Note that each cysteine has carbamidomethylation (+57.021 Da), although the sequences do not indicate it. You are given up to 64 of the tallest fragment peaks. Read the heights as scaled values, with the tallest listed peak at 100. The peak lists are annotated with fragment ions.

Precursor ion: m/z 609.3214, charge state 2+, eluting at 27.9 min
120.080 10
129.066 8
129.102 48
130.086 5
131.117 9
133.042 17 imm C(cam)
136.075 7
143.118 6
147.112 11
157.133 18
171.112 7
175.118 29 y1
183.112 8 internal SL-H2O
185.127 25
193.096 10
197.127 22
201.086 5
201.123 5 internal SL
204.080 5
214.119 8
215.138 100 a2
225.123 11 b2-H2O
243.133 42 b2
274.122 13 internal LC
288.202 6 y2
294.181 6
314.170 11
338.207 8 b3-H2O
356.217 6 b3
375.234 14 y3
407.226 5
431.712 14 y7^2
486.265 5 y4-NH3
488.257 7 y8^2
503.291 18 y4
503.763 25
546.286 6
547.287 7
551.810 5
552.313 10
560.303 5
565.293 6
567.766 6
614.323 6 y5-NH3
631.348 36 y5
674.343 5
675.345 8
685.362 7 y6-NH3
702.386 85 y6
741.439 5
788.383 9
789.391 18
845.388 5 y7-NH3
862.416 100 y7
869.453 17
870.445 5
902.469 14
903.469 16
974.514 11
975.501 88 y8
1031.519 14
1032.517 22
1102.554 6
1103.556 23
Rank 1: EILCAQQSLR
Match confidence: very strong, 99%
Mods: only the fixed ones
Molecular formula: C50H88N16O17S
Backbone bonds with an ion: 8 of 9
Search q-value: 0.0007
Species: Caenorhabditis elegans
Measured neutral mass: 1216.628 Da
Order not fixed by the main ion series: E1-I2

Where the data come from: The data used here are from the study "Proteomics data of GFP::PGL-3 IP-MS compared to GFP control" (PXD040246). The material is from Caenorhabditis elegans. Conditions of this sample: material: embryos; treatment: heat stress (26 °C); extract: GFP-Trap immunoprecipitation. The proteins were cleaved with trypsin. Spectra from Orbitrap Exploris 480, fragmentation method HCD.